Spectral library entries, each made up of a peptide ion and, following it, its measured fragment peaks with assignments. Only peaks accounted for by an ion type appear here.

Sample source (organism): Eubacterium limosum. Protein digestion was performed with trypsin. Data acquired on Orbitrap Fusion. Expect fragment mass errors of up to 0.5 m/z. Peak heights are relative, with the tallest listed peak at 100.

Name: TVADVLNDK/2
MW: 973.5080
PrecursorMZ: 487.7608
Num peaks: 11
173.1 32 a2
201.2 21 b2
262.1 17 y2
272.2 7 b3
358.3 8 y3-H2O
468.4 5 b5-H2O
588.4 7 y5
599.3 9 b6
703.4 7 y6
774.5 100 y7
775.5 61 y7 iso1
How sure: 98%